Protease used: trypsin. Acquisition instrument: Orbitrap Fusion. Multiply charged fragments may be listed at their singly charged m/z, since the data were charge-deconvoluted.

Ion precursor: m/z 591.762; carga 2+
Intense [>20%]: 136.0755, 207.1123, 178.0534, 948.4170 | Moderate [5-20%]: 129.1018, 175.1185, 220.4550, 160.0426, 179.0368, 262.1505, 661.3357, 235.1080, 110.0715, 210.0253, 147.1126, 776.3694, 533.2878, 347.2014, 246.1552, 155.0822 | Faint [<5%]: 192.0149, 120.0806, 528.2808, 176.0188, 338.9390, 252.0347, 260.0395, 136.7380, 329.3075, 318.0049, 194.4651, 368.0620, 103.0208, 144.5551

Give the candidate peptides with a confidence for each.
AYGDDQWTAR (firm)

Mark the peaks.
y1 +R (175.1185), y2 +A (246.1552), y3 +T (347.2014), y4 +W (533.2878), y5 +Q (661.3357), y6 +D (776.3694), y8 +GD (948.4170), b2 +AY (235.1080), a2 (207.1123), imm(Y) (136.0755)

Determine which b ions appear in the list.
b2.

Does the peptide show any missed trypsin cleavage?
No missed sites.